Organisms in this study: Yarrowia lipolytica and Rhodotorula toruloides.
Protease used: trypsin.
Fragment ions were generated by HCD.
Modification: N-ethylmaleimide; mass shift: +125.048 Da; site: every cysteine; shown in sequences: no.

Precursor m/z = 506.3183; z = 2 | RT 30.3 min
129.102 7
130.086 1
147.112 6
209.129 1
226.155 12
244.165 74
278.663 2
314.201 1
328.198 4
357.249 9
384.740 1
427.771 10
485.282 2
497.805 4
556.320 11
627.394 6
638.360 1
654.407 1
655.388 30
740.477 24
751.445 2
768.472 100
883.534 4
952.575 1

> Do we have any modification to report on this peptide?
None to report.

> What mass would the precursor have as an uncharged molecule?
(m/z − 1.00728) × 2 = 1010.622 Da.

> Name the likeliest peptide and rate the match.
- RLSQAVLPK	very strong, 99%

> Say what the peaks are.
b7 (768.472); y2 (244.165); b6 (655.388); a7 (740.477); y2-H2O (226.155); b5 (556.320); y3 (357.249); y1-H2O (129.102); a6 (627.394); y1 (147.112); prec-NH3++ (497.805); b6++ (328.198); b5++ (278.663); b4 (485.282); b7-NH3 (751.445); b6-NH3 (638.360); b7++ (384.740); y1-NH3 (130.086)

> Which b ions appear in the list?
b4, b5, b6 and b7.